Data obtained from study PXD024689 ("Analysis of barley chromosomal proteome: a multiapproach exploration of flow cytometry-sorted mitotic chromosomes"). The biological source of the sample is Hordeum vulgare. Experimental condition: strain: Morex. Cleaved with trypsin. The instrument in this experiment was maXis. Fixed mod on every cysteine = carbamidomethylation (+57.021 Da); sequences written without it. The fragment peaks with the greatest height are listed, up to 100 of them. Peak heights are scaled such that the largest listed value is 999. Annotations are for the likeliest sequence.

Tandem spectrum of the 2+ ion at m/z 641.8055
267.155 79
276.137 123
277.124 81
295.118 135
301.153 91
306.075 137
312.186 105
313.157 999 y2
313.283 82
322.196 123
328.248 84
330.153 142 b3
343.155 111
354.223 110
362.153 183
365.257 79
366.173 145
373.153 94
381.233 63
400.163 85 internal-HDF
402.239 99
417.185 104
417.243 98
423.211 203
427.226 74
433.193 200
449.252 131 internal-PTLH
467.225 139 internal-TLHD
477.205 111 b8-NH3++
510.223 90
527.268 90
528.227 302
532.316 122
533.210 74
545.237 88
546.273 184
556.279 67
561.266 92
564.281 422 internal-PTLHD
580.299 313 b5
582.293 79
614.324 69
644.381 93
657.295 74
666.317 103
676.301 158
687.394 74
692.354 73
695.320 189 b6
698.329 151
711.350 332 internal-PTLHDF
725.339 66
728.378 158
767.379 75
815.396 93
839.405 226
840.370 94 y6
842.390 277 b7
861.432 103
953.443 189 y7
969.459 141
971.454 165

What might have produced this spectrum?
{"MPTLHDFQFF": "high"}

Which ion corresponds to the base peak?
m/z 313.157: y2, the last 2 residues (FF), charge 1+.

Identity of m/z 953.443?
The peak at m/z 953.443 is assigned to y7, which represents the last 7 residues (LHDFQFF), charge 1+.